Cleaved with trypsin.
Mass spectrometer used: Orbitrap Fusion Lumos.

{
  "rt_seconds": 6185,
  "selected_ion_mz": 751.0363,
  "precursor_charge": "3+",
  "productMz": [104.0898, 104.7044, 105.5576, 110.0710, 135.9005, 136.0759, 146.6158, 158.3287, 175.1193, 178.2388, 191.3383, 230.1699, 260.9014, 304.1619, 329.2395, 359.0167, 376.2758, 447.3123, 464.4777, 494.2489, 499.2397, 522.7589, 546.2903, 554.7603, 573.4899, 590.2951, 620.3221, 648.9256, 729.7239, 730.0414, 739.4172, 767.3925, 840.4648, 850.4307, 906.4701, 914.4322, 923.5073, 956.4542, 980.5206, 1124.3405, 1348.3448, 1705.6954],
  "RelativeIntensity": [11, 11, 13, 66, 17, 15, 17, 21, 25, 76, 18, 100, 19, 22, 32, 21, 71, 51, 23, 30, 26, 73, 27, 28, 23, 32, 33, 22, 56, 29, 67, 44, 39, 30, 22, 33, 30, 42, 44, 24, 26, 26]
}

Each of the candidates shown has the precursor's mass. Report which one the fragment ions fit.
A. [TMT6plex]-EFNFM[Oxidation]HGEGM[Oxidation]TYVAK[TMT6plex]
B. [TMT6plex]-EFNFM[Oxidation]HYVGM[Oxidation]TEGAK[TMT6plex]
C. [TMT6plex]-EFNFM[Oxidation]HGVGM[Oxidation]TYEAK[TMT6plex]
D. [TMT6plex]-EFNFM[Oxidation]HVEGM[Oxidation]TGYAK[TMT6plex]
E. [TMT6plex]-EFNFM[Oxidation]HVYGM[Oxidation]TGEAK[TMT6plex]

C

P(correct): 99%
Explained peaks:
110.0710  imm H
136.0759  imm Y
230.1699  cleaved tag
376.2758  y1
447.3123  y2
494.2489  y6++
522.7589  y7++
554.7603  b7++
620.3221  b3
739.4172  y4
767.3925  b4
840.4648  y5
850.4307  b5-CH4SO
914.4322  b5
923.5073  y6-CH4SO
980.5206  y7-CH4SO